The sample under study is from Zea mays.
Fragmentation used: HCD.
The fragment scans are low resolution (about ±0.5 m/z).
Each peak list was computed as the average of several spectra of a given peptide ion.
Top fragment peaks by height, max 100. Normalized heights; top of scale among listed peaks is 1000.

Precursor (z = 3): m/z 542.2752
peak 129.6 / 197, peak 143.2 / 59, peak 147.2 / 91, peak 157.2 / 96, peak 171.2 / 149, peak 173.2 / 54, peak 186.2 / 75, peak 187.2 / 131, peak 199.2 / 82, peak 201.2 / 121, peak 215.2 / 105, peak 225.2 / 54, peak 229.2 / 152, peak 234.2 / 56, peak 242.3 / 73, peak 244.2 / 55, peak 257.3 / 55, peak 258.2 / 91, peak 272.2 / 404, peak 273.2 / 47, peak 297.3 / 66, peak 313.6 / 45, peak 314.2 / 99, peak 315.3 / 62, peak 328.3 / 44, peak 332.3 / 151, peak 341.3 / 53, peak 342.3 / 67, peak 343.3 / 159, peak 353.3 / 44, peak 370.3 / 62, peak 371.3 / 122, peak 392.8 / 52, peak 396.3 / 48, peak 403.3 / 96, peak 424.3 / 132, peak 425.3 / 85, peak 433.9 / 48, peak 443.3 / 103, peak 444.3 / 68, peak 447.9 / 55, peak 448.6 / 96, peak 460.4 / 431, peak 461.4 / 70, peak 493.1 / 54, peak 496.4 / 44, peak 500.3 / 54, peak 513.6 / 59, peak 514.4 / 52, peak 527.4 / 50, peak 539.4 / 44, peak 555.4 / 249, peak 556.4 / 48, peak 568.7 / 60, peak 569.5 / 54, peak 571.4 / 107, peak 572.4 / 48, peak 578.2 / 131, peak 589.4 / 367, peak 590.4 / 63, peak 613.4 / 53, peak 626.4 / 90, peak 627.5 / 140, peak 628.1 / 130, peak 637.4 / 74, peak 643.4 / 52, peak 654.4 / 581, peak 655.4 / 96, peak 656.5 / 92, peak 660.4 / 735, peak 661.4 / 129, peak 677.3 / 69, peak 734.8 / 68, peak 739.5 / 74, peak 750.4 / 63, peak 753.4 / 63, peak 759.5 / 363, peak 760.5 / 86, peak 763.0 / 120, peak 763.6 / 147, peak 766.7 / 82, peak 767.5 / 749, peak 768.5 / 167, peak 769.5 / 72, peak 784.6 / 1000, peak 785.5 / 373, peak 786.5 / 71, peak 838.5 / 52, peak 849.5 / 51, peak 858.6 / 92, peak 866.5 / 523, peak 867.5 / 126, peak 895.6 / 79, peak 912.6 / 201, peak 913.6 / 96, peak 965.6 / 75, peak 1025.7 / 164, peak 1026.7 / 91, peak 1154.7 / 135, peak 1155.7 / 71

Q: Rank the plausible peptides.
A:
1. DNGHMVIVVAEGAGQK: near certain

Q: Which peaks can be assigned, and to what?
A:
* 147.2 = y1
* 257.3 = y2-H2O
* 258.2 = y2-NH3
* 314.2 = y3-H2O
* 332.3 = y3
* 371.3 = y8-H2O 2+
* 396.3 = a4
* 403.3 = y4
* 424.3 = b4
* 433.9 = b8 2+
* 443.3 = y5-NH3
* 460.4 = y5
* 461.4 = y5 iso1
* 555.4 = b5
* 556.4 = b5 iso1
* 571.4 = y6-H2O
* 589.4 = y6
* 590.4 = y6 iso1
* 626.4 = a6
* 637.4 = b6-NH3
* 643.4 = y7-NH3
* 654.4 = b6
* 655.4 = b6 iso1
* 660.4 = y7
* 661.4 = y7 iso1
* 750.4 = b7-NH3
* 759.5 = y8
* 760.5 = y8 iso1
* 767.5 = b7
* 768.5 = b7 iso1
* 849.5 = b8-NH3
* 858.6 = y9
* 866.5 = b8
* 867.5 = b8 iso1
* 965.6 = b9